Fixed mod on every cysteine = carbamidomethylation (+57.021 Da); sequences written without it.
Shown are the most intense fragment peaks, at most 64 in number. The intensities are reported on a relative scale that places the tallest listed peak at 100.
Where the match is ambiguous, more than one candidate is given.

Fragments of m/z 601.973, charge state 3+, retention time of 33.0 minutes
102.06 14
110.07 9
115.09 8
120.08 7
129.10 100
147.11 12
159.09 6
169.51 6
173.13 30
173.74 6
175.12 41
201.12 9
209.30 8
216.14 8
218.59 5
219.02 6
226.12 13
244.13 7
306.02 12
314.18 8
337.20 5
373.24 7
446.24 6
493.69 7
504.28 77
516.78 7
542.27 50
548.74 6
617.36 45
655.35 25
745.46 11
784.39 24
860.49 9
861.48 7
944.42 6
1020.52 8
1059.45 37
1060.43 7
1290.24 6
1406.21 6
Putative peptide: AARQDLECDKISLER
Probability correct: 99%
Runners-up: none
PTMs: only the fixed ones | Matched intensity: 61% | Cleavages seen: 8 of 14 | Source protein: Cingulin-like protein 1 (CGNL1, Q0VF96) | Protein's organism: Homo sapiens | Stretches of unproven order: A1-D5, S12-E14
Fragment matches: 175.12 [y1], 504.28 [y4], 617.36 [y5], 745.46 [y6], 373.24 [y6^2+], 860.49 [y7], 1020.52 [y8], 542.27 [b5], 655.35 [b6], 784.39 [b7], 944.42 [b8], 1059.45 [b9], 244.13 [y4-NH3^2+], 115.09 [a2], 173.13 [IS-CO internal], 201.12 [IS internal], 102.06 [E immonium]

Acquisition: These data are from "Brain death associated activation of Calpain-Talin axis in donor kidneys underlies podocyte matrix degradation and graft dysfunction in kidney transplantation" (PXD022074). Taxonomy: Homo sapiens. The sample: run type: fraction series; material: kidney cortex biopsy, pooled; fraction: gel slice 06. Protein cleavage by trypsin. Mass spectrometer used: Q Exactive HF.